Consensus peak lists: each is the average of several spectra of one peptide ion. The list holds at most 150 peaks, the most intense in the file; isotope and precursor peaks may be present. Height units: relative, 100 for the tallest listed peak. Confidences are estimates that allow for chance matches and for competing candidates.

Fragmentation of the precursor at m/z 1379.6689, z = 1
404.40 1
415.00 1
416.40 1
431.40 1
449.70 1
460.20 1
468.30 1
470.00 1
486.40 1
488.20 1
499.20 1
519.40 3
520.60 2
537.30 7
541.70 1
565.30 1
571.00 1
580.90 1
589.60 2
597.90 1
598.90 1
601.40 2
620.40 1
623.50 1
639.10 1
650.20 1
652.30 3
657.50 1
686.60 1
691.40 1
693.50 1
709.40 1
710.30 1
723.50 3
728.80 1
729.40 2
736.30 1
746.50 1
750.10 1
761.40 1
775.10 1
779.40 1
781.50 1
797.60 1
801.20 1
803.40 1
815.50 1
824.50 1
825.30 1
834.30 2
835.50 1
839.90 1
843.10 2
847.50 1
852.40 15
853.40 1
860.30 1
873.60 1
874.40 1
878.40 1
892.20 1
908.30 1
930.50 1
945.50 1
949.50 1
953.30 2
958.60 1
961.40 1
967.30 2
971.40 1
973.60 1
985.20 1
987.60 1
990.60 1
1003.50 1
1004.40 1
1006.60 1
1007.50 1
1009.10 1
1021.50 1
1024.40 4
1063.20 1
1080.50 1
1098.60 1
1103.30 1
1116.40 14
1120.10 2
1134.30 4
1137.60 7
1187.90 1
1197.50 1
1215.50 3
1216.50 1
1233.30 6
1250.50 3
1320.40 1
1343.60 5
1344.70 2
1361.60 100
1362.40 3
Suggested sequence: EILGDEADQYVK
Chance of being right: 99%
Theoretical neutral mass: 1378.6616 Da | Backbone bonds with an ion: 4 of 11 | Residues the ladder does not order: E6-K12
Annotation:
  852.40 y7
  967.30 y8
  1024.40 y9
  1250.50 y11
  953.30 b9-H2O
  1116.40 b10-H2O
  1215.50 b11-H2O
  1361.60 parent-H2O
  853.40 y7 iso1
  1216.50 b11-H2O iso1

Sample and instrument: Origin (species): Escherichia coli. The experiment used CID for fragmentation. Fragment masses are of low resolution, good to about 0.5 m/z.